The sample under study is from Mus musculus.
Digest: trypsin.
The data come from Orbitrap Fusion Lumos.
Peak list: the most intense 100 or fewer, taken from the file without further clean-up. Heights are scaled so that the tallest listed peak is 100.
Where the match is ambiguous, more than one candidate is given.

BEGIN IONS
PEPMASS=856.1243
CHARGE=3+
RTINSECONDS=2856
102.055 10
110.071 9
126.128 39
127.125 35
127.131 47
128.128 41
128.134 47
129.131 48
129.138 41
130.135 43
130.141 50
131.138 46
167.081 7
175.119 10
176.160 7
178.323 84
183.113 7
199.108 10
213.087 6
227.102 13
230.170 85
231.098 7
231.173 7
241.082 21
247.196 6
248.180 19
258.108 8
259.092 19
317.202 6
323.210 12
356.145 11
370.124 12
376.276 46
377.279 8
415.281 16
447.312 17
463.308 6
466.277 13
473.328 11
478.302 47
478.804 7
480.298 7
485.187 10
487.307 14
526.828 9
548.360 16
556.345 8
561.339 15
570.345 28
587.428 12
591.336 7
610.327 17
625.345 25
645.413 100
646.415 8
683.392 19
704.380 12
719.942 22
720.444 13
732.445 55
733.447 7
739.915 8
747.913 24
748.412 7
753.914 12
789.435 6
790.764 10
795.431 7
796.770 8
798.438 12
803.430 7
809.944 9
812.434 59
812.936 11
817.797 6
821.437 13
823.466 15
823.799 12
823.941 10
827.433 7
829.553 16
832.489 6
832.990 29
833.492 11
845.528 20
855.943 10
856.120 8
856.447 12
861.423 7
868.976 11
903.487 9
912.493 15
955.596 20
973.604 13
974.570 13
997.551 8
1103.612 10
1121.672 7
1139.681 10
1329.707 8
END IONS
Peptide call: (tmt)-K(tmt)LEGS(ph)PSPEEELSPTAK(tmt), probability 50%; alternatively (tmt)-K(tmt)LEGSPS(ph)PEEELSPTAK(tmt), probability 50%
Too few site-determining ions to place the modification firmly.
Peak assignments (best match): 645.413 y4, 230.170 intact tag, 812.434 b11-H3PO4++, 732.445 y5, 130.141 reporter ion, 129.131 reporter ion, 478.302 b5-H3PO4++, 128.134 reporter ion, 127.131 reporter ion, 376.276 y1, 131.138 reporter ion, 130.135 reporter ion, 128.128 reporter ion, 129.138 reporter ion, 126.128 reporter ion, 127.125 reporter ion, 570.345 b7-H3PO4++, 747.913 b10-H3PO4++, 241.082 int. EE-H2O, 955.596 b5-H3PO4, 845.528 y6, 259.092 int. EE, 683.392 b9-H3PO4++, 610.327 b7-H2O++, 447.312 y2, 829.553 b3, 548.360 y3, 415.281 b3++, 823.466 parent-H3PO4+++, 912.493 b13-H3PO4++, 227.102 int. PE, 974.570 y7, 587.428 b1, 323.210 y4++, 823.799 parent-H3PO4+++ M+1, 868.976 b12-H3PO4++, 356.145 int. PEE, 812.936 b11-H3PO4++ M+1, 1103.612 y8, 485.187 int. PEEE, 102.055 imm E, 1139.681 b7-H3PO4, 199.108 int. PT, 526.828 b6-H3PO4++, 646.415 y4 M+1, 856.120 parent+++, 1329.707 y10, 377.279 y1 M+1, 231.173 intact tag M+1, 748.412 b10-H3PO4++ M+1, 231.098 int. EE-CO, 478.804 b5-H3PO4++ M+1, 733.447 y5 M+1, 861.423 b11++